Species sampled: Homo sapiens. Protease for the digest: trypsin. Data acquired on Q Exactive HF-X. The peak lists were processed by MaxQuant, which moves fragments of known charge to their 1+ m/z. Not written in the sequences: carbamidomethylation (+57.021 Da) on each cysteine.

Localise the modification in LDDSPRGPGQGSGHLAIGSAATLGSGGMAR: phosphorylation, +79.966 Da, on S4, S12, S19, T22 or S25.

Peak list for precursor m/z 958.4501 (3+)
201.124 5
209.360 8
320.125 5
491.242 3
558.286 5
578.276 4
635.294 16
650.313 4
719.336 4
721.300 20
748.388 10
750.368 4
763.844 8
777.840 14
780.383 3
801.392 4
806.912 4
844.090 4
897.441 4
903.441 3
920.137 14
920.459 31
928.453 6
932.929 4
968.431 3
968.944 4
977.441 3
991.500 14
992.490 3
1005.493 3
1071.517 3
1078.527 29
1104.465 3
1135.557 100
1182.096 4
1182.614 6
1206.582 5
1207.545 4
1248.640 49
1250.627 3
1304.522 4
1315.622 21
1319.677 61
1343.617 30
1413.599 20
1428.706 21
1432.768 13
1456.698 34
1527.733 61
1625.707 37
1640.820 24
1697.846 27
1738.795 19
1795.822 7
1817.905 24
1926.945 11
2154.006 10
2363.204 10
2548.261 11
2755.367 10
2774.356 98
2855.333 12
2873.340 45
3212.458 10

Modified at S4: LDDS(ph)PRGPGQGSGHLAIGSAATLGSGGMAR. Supporting ion data: y26++ at 1182.096 and y26 at 2363.204. Fit: S4, not S12. There is a fit between y13 at 1135.557, y14 at 1248.640 and y15 at 1319.677 and S4, and none between y13 at 1135.557, y14 at 1248.640 and y15 at 1319.677 and S19. A modification at S4 accounts for y13 at 1135.557, y14 at 1248.640 and y15 at 1319.677, whereas one at T22 does not.

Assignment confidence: 99%
Ion assignments: 1135.557 = y13, 1527.733 = b16-H3PO4, 1319.677 = y15, 1248.640 = y14, 2873.340 = prec, 1625.707 = b16, 1456.698 = b15-H3PO4, 920.459 = y10, 1343.617 = b14-H3PO4, 1078.527 = y12, 1697.846 = b18-H3PO4, 1640.820 = b17-H3PO4, 721.300 = b14++, 1738.795 = b17, 635.294 = y7, 991.500 = y11, 777.840 = b15++, 1432.768 = y16, 1926.945 = b21-H3PO4, 748.388 = y8, 2363.204 = y26, 1795.822 = b18, 928.453 = b20-H3PO4++, 201.124 = a2, 968.944 = b20-NH3++, 1182.096 = y26++, 1304.522 = b13, 578.276 = y6, 932.929 = b19-H2O++, 1005.493 = b10-H3PO4, 491.242 = y5, 968.431 = b20-H2O++, 977.441 = b20++, 903.441 = y10-NH3